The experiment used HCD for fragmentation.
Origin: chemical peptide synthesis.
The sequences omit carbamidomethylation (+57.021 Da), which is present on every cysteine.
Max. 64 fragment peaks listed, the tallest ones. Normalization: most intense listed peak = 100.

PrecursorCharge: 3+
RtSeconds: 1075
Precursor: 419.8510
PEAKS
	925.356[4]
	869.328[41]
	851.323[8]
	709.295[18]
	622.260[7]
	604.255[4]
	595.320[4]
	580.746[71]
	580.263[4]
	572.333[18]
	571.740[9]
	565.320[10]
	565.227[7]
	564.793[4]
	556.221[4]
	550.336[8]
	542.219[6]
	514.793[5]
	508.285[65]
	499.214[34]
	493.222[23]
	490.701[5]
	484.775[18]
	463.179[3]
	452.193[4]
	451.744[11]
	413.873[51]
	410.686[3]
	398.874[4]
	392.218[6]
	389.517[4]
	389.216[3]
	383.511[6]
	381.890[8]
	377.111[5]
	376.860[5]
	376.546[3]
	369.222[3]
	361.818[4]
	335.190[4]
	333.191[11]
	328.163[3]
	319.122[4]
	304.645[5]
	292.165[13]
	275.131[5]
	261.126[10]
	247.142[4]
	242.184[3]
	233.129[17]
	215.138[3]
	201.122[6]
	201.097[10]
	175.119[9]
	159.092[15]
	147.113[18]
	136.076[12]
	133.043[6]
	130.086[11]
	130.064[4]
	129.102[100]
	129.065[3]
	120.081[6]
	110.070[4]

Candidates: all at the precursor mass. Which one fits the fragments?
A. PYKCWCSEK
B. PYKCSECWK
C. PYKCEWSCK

The answer is B. Matching b and y ions: 9 for A, 14 for B and 10 for C.

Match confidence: very high, 99%
Ion assignments: y1-H2O at 129.10, y1-NH3 at 130.09, Imm-C(cam) at 133.04, Imm-Y at 136.08, y1 at 147.11, Imm-W at 159.09, a2 at 233.13, b2 at 261.13, b4++ at 275.13, internal-YK at 292.17, y2 at 333.19, internal-CSE at 377.11, b3 at 389.22, internal-YKC at 452.19, b7++ at 463.18, y7-NH3++ at 490.70, y3 at 493.22, y7++ at 499.21, b8++ at 556.22, y8-H2O++ at 571.74, y8++ at 580.75, y4-H2O at 604.26, y4 at 622.26, y5 at 709.30, y6-H2O at 851.32, y6 at 869.33, b7 at 925.36